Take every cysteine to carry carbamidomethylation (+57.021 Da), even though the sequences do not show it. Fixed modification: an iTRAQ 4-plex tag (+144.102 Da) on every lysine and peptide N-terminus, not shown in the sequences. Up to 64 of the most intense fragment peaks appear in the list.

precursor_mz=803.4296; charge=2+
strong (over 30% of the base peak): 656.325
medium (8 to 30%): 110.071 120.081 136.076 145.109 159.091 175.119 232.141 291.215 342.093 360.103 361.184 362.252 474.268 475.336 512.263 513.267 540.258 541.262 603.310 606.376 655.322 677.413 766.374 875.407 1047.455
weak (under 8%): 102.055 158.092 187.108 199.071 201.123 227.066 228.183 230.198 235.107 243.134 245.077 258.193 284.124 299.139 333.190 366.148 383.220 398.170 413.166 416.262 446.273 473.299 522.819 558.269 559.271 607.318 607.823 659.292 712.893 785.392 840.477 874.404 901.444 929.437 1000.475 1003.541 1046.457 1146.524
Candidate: SEIEYYAMLAK
How sure: 0.90
Also possible: none in contention
Mods: only the fixed ones | Elemental formula: C68[13C]6H116N14[15N]2O21S | Mass error: +5.2 ppm | Bond coverage: 10 of 10 | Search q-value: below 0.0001 | Source protein: Large ribosomal subunit protein eL30 (Rpl30, P62889) | Protein positions: 58-68
Fragment ions:
ion	m/z
y1	291.215
b2	361.184
b4	603.310
whole tag	145.109
imm Y	136.076
y2	362.252
y3	475.336
b3	474.268
b5	766.374
b1	232.141
y4	606.376
y5	677.413
y6	840.477
a3	446.273
b6	929.437
a2	333.190
b7	1000.475
int(YYA)	398.170
a6	901.444
imm E	102.055
int(YAM)	366.148
y7	1003.541

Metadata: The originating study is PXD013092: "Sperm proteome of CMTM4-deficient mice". Biological source: Mus musculus. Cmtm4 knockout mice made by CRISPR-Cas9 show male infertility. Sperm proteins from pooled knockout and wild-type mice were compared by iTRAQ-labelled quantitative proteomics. The proteins were cleaved with trypsin. Spectrometer: Q Exactive.